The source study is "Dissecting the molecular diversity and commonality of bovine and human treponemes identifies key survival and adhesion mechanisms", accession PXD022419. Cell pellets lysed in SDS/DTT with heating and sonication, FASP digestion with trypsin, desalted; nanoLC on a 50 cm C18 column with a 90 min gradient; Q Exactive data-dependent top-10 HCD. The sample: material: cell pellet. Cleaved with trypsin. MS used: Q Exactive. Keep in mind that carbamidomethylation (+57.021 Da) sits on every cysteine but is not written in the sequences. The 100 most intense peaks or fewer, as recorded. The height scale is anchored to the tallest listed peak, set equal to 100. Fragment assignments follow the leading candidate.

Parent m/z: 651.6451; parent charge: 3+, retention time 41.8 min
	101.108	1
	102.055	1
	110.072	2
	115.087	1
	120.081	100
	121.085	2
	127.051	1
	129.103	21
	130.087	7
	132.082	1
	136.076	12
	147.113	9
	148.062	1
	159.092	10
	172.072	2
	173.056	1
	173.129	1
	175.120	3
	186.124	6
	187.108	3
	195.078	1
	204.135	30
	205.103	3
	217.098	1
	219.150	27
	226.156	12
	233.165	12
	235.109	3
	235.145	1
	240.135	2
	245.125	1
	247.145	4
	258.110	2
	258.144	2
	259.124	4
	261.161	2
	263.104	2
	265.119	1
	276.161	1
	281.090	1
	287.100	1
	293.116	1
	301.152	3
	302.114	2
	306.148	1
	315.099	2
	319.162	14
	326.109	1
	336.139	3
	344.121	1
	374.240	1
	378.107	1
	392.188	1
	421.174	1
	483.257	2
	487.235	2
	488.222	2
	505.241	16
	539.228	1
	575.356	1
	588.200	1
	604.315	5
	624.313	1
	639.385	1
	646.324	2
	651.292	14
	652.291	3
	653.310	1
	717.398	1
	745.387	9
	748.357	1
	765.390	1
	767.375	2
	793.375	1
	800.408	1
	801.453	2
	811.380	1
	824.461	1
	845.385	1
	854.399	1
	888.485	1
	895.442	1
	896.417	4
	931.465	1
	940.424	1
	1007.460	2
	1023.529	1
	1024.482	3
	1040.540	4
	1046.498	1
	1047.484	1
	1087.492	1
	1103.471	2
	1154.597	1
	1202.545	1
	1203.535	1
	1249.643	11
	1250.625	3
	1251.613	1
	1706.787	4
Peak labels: 101.108 (imm(K)), 102.055 (imm(E)), 120.081 (imm(F)), 121.085 (imm(F) M+1), 129.103 (y1-H2O), 130.087 (y1-NH3), 136.076 (imm(Y)), 147.113 (y1), 159.092 (imm(W)), 172.072 (GN internal), 173.056 (DG internal), 186.124 (y2-H2O), 187.108 (y2-NH3), 204.135 (y2), 219.150 (a2), 226.156 (PK internal), 235.109 (FD-CO internal), 247.145 (b2), 258.110 (QE internal), 263.104 (FD internal), 265.119 (EY-CO internal), 287.100 (DGN internal), 293.116 (EY internal), 301.152 (y3-H2O), 302.114 (WD internal), 319.162 (y3), 344.121 (DGNG internal), 421.174 (QEY internal), 483.257 (PKQE internal), 487.235 (y4-H2O), 505.241 (y4), 604.315 (y5), 646.324 (PKQEY internal), 745.387 (PKQEYV internal), 767.375 (y6), 845.385 (y15-NH3++), 896.417 (y7), 1024.482 (y8), 1706.787 (y15)
Plausible peptides:
  VFDGNGNPKQEYVWDGK (prob. 0.99)
Modified residues: none
Bonds covered: 9 of 16
Measured neutral mass: 1951.913 Da
Residues whose order the peaks leave open: V1-F2, D3-K9